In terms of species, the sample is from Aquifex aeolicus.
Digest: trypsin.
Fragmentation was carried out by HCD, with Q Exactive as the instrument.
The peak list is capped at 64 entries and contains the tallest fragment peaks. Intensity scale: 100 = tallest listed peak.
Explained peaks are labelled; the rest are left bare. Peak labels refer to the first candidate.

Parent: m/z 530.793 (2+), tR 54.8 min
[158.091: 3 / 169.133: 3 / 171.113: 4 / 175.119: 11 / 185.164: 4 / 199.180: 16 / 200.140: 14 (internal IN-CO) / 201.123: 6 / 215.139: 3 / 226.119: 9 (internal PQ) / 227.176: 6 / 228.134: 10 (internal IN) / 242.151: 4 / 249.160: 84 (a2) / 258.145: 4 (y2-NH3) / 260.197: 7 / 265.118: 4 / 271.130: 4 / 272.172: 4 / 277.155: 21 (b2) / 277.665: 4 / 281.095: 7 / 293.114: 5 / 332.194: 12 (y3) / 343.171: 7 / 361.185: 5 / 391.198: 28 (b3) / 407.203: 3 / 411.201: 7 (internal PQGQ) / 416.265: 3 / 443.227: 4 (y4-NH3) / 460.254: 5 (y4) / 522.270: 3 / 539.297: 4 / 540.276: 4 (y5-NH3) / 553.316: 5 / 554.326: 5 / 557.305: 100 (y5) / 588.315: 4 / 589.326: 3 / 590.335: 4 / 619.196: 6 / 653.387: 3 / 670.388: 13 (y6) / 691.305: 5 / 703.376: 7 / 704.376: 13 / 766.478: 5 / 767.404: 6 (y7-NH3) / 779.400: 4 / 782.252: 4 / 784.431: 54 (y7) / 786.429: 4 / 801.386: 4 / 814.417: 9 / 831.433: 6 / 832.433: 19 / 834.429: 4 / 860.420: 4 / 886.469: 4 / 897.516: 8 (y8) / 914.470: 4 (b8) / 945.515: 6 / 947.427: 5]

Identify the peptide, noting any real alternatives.
YINIPQGQK
Confidence in the match: 0.99